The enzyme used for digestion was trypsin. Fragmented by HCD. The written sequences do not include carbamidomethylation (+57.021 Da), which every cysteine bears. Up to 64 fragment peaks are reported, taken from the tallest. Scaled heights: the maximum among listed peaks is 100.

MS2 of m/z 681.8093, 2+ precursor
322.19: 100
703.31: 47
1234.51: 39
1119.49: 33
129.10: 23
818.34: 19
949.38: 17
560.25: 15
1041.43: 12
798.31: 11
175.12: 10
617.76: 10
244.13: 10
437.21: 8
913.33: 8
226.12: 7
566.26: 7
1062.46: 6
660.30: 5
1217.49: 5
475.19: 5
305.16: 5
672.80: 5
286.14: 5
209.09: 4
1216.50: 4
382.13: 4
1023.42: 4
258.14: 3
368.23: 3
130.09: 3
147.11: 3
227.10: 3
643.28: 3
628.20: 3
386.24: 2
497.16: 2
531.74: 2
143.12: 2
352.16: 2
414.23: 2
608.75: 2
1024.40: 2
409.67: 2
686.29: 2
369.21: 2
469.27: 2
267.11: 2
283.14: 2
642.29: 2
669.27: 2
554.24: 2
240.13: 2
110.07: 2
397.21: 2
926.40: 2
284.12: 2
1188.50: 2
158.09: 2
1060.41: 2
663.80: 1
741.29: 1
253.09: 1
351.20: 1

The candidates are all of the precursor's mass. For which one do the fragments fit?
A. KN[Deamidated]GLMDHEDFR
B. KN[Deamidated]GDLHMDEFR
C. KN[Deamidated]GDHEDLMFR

A (KN[Deamidated]GLMDHEDFR). Matching the b and y ions to the spectrum gives 22 for A, 12 for B and 11 for C.

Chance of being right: 0.99
Ion assignments: y1 175.12, y2 322.19, y3 437.21, y4 566.26, y5 703.31, y5 2+ 352.16, y6 818.34, y6 2+ 409.67, y7 949.38, y7 2+ 475.19, y8 1062.46, y8 2+ 531.74, y9 1119.49, y9 2+ 560.25, y10 1234.51, y10 2+ 617.76, b2 244.13, b4 414.23, b6 660.30, b8 926.40, b9 1041.43, b10 1188.50, y1-NH3 158.09, y2-NH3 305.16, y5-NH3 686.29, y10-H2O 1216.50, y10-NH3 1217.49, y10-H2O 2+ 608.75, b2-H2O 226.12, b2-NH3 227.10, b3-H2O 283.14, b3-NH3 284.12, b4-NH3 397.21, b6-H2O 642.29, b6-NH3 643.28, b9-H2O 1023.42, b9-NH3 1024.40, a4 386.24, prec-H2O 2+ 672.80, internal-DH 253.09, internal-HE 267.11, internal-N[Deamidated]GL 286.14, internal-DHE 382.13, internal-DHED 497.16, imm. H 110.07